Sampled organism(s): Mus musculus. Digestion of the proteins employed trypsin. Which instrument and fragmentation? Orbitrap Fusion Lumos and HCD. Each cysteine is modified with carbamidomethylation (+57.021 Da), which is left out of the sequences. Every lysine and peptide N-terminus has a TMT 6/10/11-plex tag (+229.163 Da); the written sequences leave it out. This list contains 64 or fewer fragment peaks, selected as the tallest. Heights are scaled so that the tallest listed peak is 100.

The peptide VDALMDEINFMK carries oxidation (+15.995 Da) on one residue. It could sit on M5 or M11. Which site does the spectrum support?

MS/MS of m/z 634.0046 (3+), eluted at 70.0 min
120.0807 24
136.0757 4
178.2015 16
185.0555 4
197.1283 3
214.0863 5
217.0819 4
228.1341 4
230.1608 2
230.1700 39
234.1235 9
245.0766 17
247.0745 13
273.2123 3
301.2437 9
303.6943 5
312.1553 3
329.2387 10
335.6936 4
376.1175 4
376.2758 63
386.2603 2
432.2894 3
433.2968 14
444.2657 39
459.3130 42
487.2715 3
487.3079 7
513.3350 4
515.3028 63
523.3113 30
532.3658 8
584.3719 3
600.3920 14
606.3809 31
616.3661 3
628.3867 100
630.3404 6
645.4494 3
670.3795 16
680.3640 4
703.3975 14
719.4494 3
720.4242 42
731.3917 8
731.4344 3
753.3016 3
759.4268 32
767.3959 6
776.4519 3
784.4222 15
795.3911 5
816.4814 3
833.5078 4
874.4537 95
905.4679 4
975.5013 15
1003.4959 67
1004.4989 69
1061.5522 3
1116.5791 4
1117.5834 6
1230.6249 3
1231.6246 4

Fits M11, not M5: b_5 at 759.4268, b_6 at 874.4537 and b_7 at 1003.4959. Answer: M11 (VDALMDEINFM[+15.9949]K).

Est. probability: 99%
Fragment annotation: 628.39 b_4 | 874.45 b_6 | 1004.50 b_7 13C | 1003.50 b_7 | 515.30 b_3 | 376.28 y_1 | 720.42 y_4-64 | 459.31 y_2-64 | 444.27 b_2 | 230.17 cleaved tag | 759.43 b_5 | 606.38 y_3-64 | 523.31 y_2 | 120.08 F immonium | 245.08 internal-DE | 670.38 y_3 | 975.50 a_7 | 784.42 y_4 | 600.39 a_4 | 247.07 internal-MD | 329.24 b_1 | 301.24 a_1 | 487.31 a_3 | 767.40 y_4-17 | 303.69 y_3-64^2 | 833.51 y_5-64 | 335.69 y_3^2 | 217.08 internal-DE-28 | 376.12 internal-MDE | 228.13 internal-IN | 1116.58 b_8 | 731.43 a_5 | 1230.62 b_9